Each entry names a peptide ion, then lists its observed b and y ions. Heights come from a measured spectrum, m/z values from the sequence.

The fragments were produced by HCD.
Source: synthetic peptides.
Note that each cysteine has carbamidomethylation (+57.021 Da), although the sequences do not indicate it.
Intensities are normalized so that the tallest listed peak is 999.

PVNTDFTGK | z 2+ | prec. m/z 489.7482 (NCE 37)
782.368;999 = y7
305.182;993 = y3
197.128;725 = b2
204.134;701 = y2
452.250;700 = y4
881.436;524 = y8
668.325;362 = y6
147.113;336 = y1
567.277;324 = y5
311.171;235 = b3
527.246;191 = b5
412.219;53 = b4
674.314;29 = b6

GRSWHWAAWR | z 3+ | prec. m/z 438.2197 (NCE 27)
503.272;999 = y4
624.300;812 = b5
689.352;647 = y5
432.235;458 = y3
312.654;374 = b5++
405.693;300 = b6++
441.212;188 = b7++
175.119;132 = y1
487.241;92 = b4
413.709;72 = y6++
345.180;63 = y5++
476.730;55 = b8++
361.198;30 = y2
550.265;28 = y8++
214.130;17 = b2

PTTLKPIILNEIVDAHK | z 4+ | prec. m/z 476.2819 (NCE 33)
569.304;999 = y5
470.236;480 = y4
355.209;298 = y3
284.172;289 = y2
864.555;189 = b8
199.108;152 = b2
682.388;147 = y6
432.781;142 = b8++
300.155;108 = b3
413.239;100 = b4
977.639;95 = b9
610.866;92 = b11++
541.334;91 = b5
751.471;91 = b7
546.345;86 = b10++
228.134;77 = y6+++
285.156;75 = y5++
925.474;67 = y8
489.323;66 = b9++
376.239;61 = b7++
147.113;55 = y1
1091.682;50 = b10
811.431;48 = y7
681.393;32 = y12++
319.697;30 = b6++
602.356;19 = y16+++
1038.558;16 = y9
1220.725;16 = b11
341.698;10 = y6++

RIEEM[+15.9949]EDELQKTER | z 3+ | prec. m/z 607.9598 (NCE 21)
452.248;999 = y7++
919.383;488 = b7
387.727;416 = y6++
509.762;413 = y8++
661.363;309 = y5
533.304;284 = y4
1048.425;276 = b8
824.380;254 = b13++
175.119;216 = y1
405.209;211 = y3
804.356;159 = b6
524.716;151 = b8++
581.258;142 = b9++
647.801;142 = y10++
645.288;115 = b10++
1161.509;115 = b9
1289.568;112 = b10
331.185;101 = y5++
528.278;95 = b4
774.447;89 = y6
712.322;86 = y11++
460.195;85 = b7++
267.156;70 = y4++

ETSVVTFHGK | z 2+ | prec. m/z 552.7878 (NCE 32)
688.378;999 = y6
589.309;773 = y5
341.193;414 = y3
874.478;409 = y8
488.262;267 = y4
488.267;267 = y9++
787.446;194 = y7
204.134;155 = y2
231.098;118 = b2
318.130;71 = b3
437.743;60 = y8++
344.692;57 = y6++
394.227;41 = y7++
417.198;30 = b4
975.526;26 = y9
147.113;25 = y1
958.463;7 = b9
901.441;7 = b8
295.158;4 = y5++
617.314;3 = b6

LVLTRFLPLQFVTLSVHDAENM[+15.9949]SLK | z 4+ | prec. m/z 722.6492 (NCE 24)
892.479;999 = y23+++
853.925;819 = y15++
682.351;556 = y18+++
213.160;490 = b2
843.545;479 = b7
780.390;477 = y14++
730.856;438 = y13++
917.954;420 = y16++
1023.022;370 = y18++
591.374;271 = b10++
680.332;213 = y12++
470.803;199 = b8++
1053.682;176 = b9
147.113;152 = y1
664.908;141 = b11++
925.502;128 = y24+++
527.345;121 = b9++
612.305;116 = y16+++
720.045;75 = y19+++
580.274;74 = y10++

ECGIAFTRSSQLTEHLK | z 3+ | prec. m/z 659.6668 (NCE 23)
759.407;999 = y13++
844.460;636 = y15++
723.889;376 = y12++
650.354;267 = y11++
815.949;98 = y14++
290.081;87 = b2
627.346;70 = y5
924.475;39 = y16++
599.831;34 = y10++
147.113;28 = y1
347.102;25 = b3
460.186;20 = b4

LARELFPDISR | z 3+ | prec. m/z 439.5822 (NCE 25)
587.315;999 = y5
294.161;933 = y5++
730.425;514 = b6
583.356;404 = b5
490.262;289 = y4
375.235;203 = y3
470.272;66 = b4
602.328;58 = y10++
262.151;43 = y2
292.182;41 = b5++
367.695;34 = y6++
365.716;28 = b6++
566.809;22 = y9++
734.383;21 = y6
341.230;17 = b3
175.119;16 = y1
942.504;15 = b8
414.242;9 = b7++
185.128;5 = b2
235.640;5 = b4++
471.756;4 = b8++
188.121;3 = y3++

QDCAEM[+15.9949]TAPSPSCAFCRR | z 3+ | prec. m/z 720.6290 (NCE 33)
619.282;999 = y10++
175.119;573 = y1
654.800;561 = y11++
705.324;515 = y12++
244.093;226 = b2
527.240;221 = y8++
843.363;142 = y14++
778.842;119 = y13++
570.755;115 = y9++
404.123;89 = b3